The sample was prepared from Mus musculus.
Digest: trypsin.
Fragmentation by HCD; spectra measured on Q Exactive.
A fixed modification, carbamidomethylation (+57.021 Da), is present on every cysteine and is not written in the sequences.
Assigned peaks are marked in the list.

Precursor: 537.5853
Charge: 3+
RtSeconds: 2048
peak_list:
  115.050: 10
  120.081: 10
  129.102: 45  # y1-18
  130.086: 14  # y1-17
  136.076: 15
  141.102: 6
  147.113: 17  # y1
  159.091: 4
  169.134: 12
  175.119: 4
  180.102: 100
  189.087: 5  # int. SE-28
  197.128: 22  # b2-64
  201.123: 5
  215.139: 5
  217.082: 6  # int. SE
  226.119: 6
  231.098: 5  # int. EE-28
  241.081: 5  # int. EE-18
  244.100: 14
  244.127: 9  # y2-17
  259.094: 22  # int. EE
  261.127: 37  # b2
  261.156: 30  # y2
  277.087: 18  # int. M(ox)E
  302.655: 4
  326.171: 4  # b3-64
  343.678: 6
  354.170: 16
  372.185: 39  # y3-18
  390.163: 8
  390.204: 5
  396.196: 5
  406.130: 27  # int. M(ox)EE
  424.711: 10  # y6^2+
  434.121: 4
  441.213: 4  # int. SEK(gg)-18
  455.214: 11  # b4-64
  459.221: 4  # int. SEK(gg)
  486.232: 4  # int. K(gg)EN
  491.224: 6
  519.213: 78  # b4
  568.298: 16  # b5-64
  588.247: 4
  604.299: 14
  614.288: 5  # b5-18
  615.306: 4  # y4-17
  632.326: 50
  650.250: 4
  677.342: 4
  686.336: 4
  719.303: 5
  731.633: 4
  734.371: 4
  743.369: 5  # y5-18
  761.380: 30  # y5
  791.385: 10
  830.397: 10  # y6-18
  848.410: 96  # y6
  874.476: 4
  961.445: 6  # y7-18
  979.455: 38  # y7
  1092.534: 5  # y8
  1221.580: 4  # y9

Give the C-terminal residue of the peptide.
Lysine [K].

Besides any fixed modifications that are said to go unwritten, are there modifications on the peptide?
Yes, it is modified: oxidation on M2 and a diglycine remnant of ubiquitin on K9.

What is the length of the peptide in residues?
A total of 12 residues.

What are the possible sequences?
LM(ox)EEIMSEK(gg)ENK
Confidence: secure
Other possibilities: none close